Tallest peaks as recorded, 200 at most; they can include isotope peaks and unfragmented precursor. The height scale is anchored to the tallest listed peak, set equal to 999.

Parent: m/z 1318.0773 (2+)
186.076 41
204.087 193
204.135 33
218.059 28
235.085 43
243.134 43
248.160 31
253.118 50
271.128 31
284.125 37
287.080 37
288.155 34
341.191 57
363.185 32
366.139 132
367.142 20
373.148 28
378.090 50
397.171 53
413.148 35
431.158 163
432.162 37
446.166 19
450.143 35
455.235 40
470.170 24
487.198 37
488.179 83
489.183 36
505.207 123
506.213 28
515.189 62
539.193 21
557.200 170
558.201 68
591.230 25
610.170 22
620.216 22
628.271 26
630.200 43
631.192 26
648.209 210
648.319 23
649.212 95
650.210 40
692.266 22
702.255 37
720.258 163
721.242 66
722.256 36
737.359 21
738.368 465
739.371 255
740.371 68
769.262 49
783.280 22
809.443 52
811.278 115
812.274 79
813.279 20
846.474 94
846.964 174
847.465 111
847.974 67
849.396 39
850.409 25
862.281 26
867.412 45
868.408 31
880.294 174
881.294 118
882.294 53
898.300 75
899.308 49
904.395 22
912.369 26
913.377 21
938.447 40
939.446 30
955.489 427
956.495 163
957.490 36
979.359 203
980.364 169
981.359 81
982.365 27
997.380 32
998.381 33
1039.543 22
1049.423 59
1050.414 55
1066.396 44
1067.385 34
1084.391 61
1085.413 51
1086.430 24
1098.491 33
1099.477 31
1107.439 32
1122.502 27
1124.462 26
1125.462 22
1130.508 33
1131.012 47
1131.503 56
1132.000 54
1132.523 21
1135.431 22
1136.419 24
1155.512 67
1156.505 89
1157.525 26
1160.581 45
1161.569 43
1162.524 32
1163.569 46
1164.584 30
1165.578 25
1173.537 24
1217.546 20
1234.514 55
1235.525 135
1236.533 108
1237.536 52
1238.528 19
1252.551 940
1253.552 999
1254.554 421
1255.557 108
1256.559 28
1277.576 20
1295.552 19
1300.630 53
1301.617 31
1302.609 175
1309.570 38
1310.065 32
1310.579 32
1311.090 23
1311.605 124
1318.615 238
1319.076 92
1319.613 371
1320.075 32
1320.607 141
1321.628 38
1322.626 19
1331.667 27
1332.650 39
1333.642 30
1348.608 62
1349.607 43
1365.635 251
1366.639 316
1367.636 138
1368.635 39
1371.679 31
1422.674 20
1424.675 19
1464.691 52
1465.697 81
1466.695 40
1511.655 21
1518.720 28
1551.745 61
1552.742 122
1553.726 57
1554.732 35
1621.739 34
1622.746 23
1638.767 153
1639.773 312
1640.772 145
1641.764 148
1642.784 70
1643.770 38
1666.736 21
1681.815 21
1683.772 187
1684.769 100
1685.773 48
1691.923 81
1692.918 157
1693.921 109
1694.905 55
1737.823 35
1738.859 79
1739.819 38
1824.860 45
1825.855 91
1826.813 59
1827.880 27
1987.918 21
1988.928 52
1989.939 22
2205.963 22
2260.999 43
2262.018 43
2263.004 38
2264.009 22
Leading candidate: [+42.0106]-DLC[+57.0215]GC[+57.0215]YSVSSVLPGC[+57.0215]AEPWNHGK (85%)
Chemical formula: C112H167N31O37S3; Precursor error: +3.8 ppm; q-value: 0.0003; Protein match: Immunoglobulin heavy constant alpha 1 (IGHA1, P01876); Residues: 178-200; Precursor neutral mass: 2634.140 Da
Identified fragments:
mz,ion
204.135,y2
243.134,a2
253.118,b2-H2O
271.128,b2
341.191,y3
378.090,internal C[+57.0215]GC[+57.0215]
413.148,b3-H2O
431.158,b3
432.162,b3 isotope
455.235,y4
470.170,b4-H2O
488.179,b4
489.183,b4 isotope
515.189,internal PGC[+57.0215]AE
620.216,a5
630.200,b5-H2O
648.209,b5
649.212,b5 isotope
650.210,b5 2nd isotope
738.368,y6
739.371,y6 isotope
740.371,y6 2nd isotope
783.280,a6
811.278,b6
849.396,y7-H2O
867.412,y7
868.408,y7 isotope
880.294,b7-H2O
881.294,b7-H2O isotope
882.294,b7-H2O 2nd isotope
898.300,b7
899.308,b7 isotope
938.447,y8
939.446,y8 isotope
979.359,b8-H2O
980.364,b8-H2O isotope
981.359,b8-H2O 2nd isotope
982.365,b8-H2O 3rd isotope
997.380,b8
998.381,b8 isotope
1066.396,b9-H2O
1084.391,b9
1098.491,y9
1155.512,y10
1156.505,y10 isotope
1235.525,y11-NH3
1236.533,y11-NH3 isotope
1237.536,y11-NH3 2nd isotope
1252.551,y11
1253.552,y11 isotope
1254.554,y11 2nd isotope
1255.557,y11 3rd isotope
1309.570,parent-NH3++
1310.065,parent-NH3++ isotope
1348.608,y12-NH3
1349.607,y12-NH3 isotope
1365.635,y12
1366.639,y12 isotope
1367.636,y12 2nd isotope
1368.635,y12 3rd isotope
1464.691,y13
1465.697,y13 isotope
1466.695,y13 2nd isotope
1551.745,y14
1621.739,y15-NH3
1622.746,y15-NH3 isotope
1638.767,y15
1737.823,y16
1824.860,y17
1825.855,y17 isotope
1987.918,y18

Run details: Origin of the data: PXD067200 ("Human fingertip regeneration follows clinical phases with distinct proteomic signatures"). Species: Homo sapiens. The sample: material: wound fluid; clinical group: fingertip amputation wound; treatment: silicone finger cap. Proteolytic enzyme: trypsin. Data were collected on Q Exactive HF.